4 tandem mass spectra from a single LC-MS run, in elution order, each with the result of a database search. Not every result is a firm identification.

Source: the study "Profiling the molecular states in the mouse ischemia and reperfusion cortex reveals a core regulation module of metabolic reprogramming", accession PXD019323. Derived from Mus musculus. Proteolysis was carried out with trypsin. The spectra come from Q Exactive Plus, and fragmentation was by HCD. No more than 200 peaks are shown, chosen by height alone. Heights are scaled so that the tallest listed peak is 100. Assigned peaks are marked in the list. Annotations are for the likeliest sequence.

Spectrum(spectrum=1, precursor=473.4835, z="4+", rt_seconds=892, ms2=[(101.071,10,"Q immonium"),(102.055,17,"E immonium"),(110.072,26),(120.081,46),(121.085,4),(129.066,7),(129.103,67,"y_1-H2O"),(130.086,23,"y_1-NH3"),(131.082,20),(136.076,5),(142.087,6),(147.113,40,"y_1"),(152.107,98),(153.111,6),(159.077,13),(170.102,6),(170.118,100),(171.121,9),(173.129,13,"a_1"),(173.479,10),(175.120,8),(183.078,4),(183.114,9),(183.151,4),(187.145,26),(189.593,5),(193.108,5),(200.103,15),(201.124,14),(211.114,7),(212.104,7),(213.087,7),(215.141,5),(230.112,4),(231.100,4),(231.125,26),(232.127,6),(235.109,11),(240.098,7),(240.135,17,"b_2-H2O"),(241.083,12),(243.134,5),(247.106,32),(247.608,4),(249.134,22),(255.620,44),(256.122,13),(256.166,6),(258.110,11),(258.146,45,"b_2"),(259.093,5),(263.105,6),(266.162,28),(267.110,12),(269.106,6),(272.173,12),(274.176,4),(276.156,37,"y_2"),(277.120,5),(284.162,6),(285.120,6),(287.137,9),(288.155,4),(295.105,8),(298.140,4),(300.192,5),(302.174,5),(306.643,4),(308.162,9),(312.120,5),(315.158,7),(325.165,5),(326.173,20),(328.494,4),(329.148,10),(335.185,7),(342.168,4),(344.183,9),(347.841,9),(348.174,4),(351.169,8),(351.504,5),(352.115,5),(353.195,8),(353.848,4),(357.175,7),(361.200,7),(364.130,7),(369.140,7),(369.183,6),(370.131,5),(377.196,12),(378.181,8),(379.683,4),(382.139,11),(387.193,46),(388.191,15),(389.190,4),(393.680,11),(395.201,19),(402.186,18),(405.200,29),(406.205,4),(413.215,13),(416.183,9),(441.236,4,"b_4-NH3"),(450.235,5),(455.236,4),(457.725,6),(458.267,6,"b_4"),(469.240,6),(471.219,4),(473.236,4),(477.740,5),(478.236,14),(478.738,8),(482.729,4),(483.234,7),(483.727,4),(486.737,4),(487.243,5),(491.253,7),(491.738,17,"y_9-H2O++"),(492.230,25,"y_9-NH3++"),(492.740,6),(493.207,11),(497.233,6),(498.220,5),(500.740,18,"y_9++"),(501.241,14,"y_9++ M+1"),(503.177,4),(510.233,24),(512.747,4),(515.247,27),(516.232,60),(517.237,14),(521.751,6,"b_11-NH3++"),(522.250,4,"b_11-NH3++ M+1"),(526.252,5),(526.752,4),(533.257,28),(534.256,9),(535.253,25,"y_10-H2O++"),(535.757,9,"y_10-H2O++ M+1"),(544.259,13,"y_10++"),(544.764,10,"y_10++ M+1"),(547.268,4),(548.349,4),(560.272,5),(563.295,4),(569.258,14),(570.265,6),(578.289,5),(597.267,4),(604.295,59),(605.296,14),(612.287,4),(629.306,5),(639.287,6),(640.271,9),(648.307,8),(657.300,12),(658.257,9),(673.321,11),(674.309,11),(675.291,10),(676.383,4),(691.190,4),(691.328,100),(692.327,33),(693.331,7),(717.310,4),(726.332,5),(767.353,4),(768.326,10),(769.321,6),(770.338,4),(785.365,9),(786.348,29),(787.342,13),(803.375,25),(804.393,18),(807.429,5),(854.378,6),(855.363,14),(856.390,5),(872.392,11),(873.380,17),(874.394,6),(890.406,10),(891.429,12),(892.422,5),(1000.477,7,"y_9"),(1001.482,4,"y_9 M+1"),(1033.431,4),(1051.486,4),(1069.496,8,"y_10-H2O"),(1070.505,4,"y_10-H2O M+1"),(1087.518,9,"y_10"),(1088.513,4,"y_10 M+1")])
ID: K[Lactyl]GVTTGTSSAPQPSM[Oxidation]PEK 0.35

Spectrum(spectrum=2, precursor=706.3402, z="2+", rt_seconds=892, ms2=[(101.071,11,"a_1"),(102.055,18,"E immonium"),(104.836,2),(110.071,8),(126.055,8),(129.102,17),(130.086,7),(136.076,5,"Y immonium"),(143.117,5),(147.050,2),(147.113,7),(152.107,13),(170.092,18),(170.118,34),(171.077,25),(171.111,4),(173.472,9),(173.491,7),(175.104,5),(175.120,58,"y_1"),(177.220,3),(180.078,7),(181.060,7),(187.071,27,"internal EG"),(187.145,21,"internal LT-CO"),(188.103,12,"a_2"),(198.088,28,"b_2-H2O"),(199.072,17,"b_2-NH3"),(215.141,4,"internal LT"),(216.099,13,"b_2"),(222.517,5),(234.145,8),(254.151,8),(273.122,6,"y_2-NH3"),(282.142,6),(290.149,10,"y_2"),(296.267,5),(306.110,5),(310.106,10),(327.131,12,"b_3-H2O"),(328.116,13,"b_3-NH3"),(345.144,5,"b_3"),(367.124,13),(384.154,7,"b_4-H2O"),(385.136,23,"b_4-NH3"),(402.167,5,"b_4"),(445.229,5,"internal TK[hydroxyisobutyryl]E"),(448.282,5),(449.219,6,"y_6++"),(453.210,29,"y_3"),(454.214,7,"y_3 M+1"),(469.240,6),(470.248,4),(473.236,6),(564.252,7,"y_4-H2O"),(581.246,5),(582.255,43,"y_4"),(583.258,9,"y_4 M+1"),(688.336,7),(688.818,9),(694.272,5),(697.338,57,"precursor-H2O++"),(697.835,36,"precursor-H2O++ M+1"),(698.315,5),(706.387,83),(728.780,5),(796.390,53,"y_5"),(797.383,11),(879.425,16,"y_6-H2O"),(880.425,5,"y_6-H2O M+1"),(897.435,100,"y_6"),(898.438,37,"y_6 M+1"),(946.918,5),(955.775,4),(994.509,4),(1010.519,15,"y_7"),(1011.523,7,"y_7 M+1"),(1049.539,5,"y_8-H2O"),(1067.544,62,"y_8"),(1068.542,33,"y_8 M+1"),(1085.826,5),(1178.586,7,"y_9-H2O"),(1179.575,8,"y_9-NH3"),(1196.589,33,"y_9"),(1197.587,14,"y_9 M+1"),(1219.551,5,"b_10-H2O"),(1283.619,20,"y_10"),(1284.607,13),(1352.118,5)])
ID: QSEGLTK[hydroxyisobutyryl]EYDR 0.90
PTMs: hydroxyisobutyrylation on K7 | Precursor error: +2.2 ppm | Matched intensity: 68% | Protein match: B-cell receptor-associated protein 31 (Bcap31, Q61335) | Location: 214-224

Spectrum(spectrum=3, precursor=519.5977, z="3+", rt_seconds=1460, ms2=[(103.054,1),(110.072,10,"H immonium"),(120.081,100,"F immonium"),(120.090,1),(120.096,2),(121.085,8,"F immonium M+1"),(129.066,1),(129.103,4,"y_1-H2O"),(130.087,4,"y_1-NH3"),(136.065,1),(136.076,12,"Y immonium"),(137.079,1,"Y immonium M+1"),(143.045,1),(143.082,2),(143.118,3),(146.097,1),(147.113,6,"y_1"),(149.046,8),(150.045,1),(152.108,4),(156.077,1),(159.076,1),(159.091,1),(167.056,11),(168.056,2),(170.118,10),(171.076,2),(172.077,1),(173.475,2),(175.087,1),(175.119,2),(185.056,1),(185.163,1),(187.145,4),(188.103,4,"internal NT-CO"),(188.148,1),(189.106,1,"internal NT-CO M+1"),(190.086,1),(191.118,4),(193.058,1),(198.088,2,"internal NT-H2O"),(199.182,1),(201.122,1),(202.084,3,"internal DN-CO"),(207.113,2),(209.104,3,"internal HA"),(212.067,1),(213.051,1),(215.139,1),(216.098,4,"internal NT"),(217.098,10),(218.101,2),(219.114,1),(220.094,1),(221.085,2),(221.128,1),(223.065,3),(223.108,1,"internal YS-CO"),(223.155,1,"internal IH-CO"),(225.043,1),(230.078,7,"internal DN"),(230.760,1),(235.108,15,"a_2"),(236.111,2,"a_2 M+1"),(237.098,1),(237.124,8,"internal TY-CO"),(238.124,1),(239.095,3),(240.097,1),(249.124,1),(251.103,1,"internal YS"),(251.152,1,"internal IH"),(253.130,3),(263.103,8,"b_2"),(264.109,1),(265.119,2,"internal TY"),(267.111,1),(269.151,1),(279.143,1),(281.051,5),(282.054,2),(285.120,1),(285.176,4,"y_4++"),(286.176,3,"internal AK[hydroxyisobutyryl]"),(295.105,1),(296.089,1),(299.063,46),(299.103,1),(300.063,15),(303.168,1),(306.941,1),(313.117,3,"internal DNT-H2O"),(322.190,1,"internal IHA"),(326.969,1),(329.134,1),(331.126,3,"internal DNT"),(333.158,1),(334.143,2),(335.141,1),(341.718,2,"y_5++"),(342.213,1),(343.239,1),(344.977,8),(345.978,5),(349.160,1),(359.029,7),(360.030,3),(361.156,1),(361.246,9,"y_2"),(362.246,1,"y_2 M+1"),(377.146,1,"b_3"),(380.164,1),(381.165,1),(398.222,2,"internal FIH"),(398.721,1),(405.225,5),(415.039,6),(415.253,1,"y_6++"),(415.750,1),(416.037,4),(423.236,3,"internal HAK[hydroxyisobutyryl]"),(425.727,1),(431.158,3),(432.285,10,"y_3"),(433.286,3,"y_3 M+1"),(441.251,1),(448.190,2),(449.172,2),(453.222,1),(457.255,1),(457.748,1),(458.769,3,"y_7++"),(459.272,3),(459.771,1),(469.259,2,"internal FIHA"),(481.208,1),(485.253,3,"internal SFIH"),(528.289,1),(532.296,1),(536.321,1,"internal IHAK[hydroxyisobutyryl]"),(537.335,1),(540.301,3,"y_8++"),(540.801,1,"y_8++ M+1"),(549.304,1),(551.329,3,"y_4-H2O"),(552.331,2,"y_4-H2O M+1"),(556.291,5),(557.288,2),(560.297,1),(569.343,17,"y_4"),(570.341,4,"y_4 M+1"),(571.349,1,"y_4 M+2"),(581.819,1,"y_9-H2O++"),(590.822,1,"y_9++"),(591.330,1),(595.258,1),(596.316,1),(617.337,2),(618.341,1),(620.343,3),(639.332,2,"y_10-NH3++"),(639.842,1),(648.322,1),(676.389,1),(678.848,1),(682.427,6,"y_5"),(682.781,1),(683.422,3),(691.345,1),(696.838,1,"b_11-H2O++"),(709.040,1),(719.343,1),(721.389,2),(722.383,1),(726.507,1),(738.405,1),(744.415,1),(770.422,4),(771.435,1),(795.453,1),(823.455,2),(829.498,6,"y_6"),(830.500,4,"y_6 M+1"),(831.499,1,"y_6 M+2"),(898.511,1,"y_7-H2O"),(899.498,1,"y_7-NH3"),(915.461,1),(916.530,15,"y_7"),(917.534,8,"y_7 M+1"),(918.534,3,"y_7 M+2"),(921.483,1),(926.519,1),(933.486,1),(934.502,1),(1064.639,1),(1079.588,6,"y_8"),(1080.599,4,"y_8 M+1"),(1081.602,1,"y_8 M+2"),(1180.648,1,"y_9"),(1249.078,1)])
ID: FDNTYSFIHAK[hydroxyisobutyryl]K 0.90
PTMs: hydroxyisobutyrylation on K11 | Precursor error: +2.7 ppm | Matched intensity: 53% | Protein match: SEC14-like protein 2 (Sec14l2, Q99J08) | Location: 365-376

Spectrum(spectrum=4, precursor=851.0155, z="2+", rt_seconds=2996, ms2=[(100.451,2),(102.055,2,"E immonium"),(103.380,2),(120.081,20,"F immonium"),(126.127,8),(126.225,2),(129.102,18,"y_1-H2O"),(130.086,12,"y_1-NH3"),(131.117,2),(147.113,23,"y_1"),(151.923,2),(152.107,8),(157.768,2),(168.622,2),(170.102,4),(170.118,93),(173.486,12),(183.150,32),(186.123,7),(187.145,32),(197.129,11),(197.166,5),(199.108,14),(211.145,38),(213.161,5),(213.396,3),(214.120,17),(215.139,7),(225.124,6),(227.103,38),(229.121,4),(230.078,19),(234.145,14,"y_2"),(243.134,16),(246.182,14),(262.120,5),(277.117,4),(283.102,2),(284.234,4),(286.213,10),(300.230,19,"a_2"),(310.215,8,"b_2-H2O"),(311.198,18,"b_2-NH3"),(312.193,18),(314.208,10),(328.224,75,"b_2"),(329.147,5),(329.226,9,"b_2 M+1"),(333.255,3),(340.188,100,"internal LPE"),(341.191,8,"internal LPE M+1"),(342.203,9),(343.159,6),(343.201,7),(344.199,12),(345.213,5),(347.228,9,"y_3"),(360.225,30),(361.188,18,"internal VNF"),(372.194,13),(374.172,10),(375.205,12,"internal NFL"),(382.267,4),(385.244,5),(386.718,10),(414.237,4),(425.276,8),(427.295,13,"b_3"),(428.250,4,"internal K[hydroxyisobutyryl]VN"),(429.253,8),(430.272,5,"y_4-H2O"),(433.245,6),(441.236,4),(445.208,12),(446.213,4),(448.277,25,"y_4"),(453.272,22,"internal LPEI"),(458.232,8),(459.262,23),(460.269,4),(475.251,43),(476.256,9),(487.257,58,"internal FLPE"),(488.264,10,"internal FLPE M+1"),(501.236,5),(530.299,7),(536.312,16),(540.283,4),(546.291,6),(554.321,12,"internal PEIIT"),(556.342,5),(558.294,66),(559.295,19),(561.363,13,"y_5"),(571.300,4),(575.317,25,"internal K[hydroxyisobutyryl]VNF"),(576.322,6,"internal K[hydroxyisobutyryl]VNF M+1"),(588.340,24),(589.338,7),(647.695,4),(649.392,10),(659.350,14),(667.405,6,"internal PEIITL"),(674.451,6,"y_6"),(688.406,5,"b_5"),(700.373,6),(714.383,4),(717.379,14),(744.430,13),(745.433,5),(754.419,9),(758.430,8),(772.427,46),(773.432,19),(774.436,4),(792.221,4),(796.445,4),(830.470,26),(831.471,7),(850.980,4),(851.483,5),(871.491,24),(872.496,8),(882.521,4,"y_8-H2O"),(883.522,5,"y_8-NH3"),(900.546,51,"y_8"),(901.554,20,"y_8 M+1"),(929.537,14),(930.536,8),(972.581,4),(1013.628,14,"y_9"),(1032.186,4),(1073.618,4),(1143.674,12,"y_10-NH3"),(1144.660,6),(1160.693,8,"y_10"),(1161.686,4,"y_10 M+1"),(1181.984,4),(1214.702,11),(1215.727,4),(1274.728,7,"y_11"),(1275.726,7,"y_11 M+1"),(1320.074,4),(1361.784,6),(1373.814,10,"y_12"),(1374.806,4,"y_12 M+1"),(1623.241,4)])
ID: LK[hydroxyisobutyryl]VNFLPEIITLSK 0.90
PTMs: hydroxyisobutyrylation on K2 | Precursor error: +2.4 ppm | Matched intensity: 38% | Protein match: Cytoplasmic dynein 1 heavy chain 1 (Dync1h1, Q9JHU4) | Location: 733-746